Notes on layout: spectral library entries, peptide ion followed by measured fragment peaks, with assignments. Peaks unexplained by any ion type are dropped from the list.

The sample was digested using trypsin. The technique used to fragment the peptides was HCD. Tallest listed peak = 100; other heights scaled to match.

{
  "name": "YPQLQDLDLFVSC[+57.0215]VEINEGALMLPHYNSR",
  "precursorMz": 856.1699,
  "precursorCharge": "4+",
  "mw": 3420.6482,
  "mz_array": [235.120,242.149,244.093,248.070,260.106,261.159,301.114,329.128,339.203,342.202,344.147,347.137,357.177,372.151,376.192,387.188,467.264,476.180,485.234,502.264,539.255,582.289,630.328,676.316,695.367,745.349,756.340,773.369,886.455,973.460,1017.490,1086.548,1130.578,1233.618,1258.639,1387.671,1501.717],
  "intensity_array": [12,12,17,18,8,6,17,6,12,6,9,10,10,11,14,8,14,9,6,6,12,14,8,8,6,8,9,100,27,38,24,23,16,11,19,8,14],
  "ion": ["int(PH)","int(QL)","int(QD)","int(SC[+57.0215])","int(C[+57.0215]V)","int(LF)","int(NEG)","int(VSC[+57.0215]-H2O)","int(PQL)","int(LDL)","int(DLD)","int(VSC[+57.0215])","int(LQD)","b3-NH3","y3","y6++","int(PQLQ)","int(SC[+57.0215]VE)","b4-NH3","b4","y4","int(PQLQD)","b5","y5","int(PQLQDL)","b6","y6-NH3","y6","y7","b8","y8","b9","y9","b10","y11","y12","y13"]
}
Confidence in the match: 0.99

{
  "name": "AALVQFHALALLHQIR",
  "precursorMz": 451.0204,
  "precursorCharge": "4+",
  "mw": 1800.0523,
  "mz_array": [143.082,158.093,175.119,256.165,277.164,288.204,322.187,356.171,379.209,393.223,399.236,413.193,416.262,536.295,553.321,666.404,779.489,850.526,963.607,1034.648],
  "intensity_array": [37,28,100,24,40,27,10,25,31,11,13,11,56,28,76,44,21,51,39,51],
  "ion": ["b2","y1-NH3","y1","b3","y4++","y2","int(HAL)","int(FHA)","int(LHQ)","int(HALA)","y3-NH3","int(QFH)","y3","y4-NH3","y4","y5","y6","y7","y8","y9"]
}
Confidence in the match: 0.99